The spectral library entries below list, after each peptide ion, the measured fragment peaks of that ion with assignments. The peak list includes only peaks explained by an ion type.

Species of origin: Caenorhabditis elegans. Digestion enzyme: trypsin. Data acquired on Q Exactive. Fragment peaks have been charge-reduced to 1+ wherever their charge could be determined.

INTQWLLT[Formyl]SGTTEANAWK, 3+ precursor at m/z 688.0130
147.113 : 35% y1
159.091 : 58% imm W
185.092 : 10% int. TT-H2O
186.087 : 7% int. AN
199.180 : 16% int. LL-CO
200.139 : 10% a2
203.102 : 12% int. TT
211.107 : 20% b2-NH3
212.103 : 9% int. TQ-H2O
213.087 : 6% int. TE-H2O
215.139 : 7% int. LT[Formyl]-CO
216.097 : 18% int. NT
227.175 : 10% int. LL
228.134 : 67% b2
230.113 : 41% int. TQ
231.097 : 8% int. TE
243.134 : 9% int. LT[Formyl]
257.123 : 13% int. ANA
272.175 : 37% int. WL-CO
300.170 : 35% int. WL
311.171 : 13% b3-H2O
315.142 : 9% int. QW
326.146 : 12% int. NTQ-H2O
329.183 : 21% b3
333.192 : 58% y2
344.156 : 21% int. NTQ
386.168 : 7% int. EANA
404.229 : 28% y3
413.256 : 9% int. WLL
416.192 : 25% int. TQW
428.230 : 12% int. QWL
439.230 : 9% b4-H2O
440.217 : 6% b4-NH3
457.240 : 17% b4
501.245 : 9% y4-NH3
518.272 : 34% y4
523.750 : 7% y10-H2O^2
529.277 : 10% int. TQWL
530.232 : 29% int. NTQW
589.310 : 91% y5
615.323 : 10% a5
625.309 : 18% b5-H2O
626.299 : 22% b5-NH3
643.320 : 79% b5
645.301 : 6% y12-NH3^2
700.337 : 14% y6-H2O
718.352 : 86% y6
728.409 : 12% a6
738.391 : 29% b6-H2O
739.382 : 46% b6-NH3
756.404 : 59% b6
819.399 : 100% y7
851.472 : 6% b7-H2O
852.461 : 11% b7-NH3
869.484 : 6% b7
902.437 : 7% y8-H2O
920.446 : 40% y8
959.459 : 36% y9-H2O
977.466 : 52% y9
1046.487 : 36% y10-H2O
1064.503 : 39% y10
1175.531 : 72% y11-H2O
1193.548 : 11% y11
1288.617 : 44% y12-H2O
1306.632 : 14% y12
1401.700 : 12% y13-H2O
Confidence: good, 85%

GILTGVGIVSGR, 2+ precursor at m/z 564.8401
143.118 : 50% a2
159.112 : 27% int. VS-CO
171.113 : 28% b2
175.119 : 6% y1
187.107 : 13% int. VS
187.144 : 8% int. LT-CO
197.128 : 3% int. LT-H2O
199.180 : 15% int. IL-CO
214.117 : 4% int. GVG
215.139 : 27% int. LT
227.176 : 3% int. IL
284.197 : 10% b3
302.147 : 4% y3-NH3
315.165 : 3% int. TGVG
319.172 : 16% y3
371.226 : 2% int. LTGV
385.246 : 4% b4
418.242 : 20% y4
442.266 : 2% b5
470.780 : 4% y10-H2O^2
531.323 : 9% y5
588.346 : 91% y6
687.412 : 15% y7
744.437 : 100% y8
845.485 : 91% y9
958.566 : 23% y10
Confidence: firm, 99%

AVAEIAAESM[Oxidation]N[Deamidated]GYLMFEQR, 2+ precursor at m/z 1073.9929
201.087 : 53% int. AE
242.150 : 23% b3
303.178 : 39% y2
371.193 : 49% b4
385.207 : 24% int. AEIA
432.218 : 32% y3
710.333 : 24% y5
1043.495 : 100% y8
1158.513 : 48% y9
1392.585 : 26% y11
1599.712 : 29% y14-CH4SO
1663.686 : 53% y14
Confidence: firm, 99%